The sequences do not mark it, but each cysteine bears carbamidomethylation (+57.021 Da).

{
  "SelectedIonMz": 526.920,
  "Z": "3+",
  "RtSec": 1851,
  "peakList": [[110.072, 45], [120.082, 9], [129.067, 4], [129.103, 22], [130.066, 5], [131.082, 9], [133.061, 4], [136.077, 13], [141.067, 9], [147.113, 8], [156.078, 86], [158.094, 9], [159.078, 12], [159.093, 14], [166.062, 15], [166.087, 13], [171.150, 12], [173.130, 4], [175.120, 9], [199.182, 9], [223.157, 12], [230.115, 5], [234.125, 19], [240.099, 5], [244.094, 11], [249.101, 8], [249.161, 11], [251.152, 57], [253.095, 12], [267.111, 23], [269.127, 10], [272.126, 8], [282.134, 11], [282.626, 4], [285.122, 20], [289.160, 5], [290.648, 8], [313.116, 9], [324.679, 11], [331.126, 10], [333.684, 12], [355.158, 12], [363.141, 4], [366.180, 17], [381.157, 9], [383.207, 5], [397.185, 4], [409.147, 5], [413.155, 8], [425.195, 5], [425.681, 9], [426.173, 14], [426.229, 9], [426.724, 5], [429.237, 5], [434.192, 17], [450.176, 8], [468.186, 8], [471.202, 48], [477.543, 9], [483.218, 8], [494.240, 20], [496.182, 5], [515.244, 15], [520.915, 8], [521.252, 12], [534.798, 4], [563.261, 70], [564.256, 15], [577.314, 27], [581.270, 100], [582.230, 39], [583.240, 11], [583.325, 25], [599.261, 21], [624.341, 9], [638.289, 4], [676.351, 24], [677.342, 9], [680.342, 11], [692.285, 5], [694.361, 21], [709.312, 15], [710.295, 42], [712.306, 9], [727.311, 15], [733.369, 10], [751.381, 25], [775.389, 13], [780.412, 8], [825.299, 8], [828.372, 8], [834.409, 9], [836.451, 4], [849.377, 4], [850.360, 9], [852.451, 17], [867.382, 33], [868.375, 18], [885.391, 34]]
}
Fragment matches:
b5 581.270
y1 156.078
b5-H2O 563.261
b2 251.152
y3 471.202
imm H 110.072
y5-NH3 710.295
y4-NH3 582.230
y7 885.391
y7-H2O 867.382
b7 751.381
b6-H2O 676.351
y2-H2O 267.111
b6 694.361
y4 599.261
b4 494.240
y2 285.122
y7-H2O(2+) 434.192
b3 366.180
y5-H2O 709.312
imm W 159.093
y5-H2O(2+) 355.158
int(GT) 159.078
int(HD) 253.095
a2 223.157
p-H2O(3+)+i 521.252
int(DQ) 244.094
b5-H2O(2+) 282.134
int(DQS) 331.126
b7-H2O 733.369
int(DQS-H2O) 313.116
int(GT-H2O) 141.067
int(GT-CO) 131.082
int(HDQ) 381.157
p-H2O(3+) 520.915
int(HDQS) 468.186
y6 828.372
int(TQ) 230.115
b5-NH3(2+) 282.626
Proposed peptide: LHDQSIGTQQWEH (prob. 0.99)
Modified residues: none
Formula: C68H99N21O23
Calculated mass: 1577.7223 Da
Intensity explained: 62%
Bonds covered: 10 of 12
From protein: Tumor necrosis factor receptor superfamily member 10A (TNFRSF10A, O00220)
Protein's organism: Homo sapiens
Observed mass: 1577.738 Da
Residues whose order the peaks leave open: L1-H2, T8-Q9

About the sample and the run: This sample is of Homo sapiens origin. Precursors were fragmented using HCD.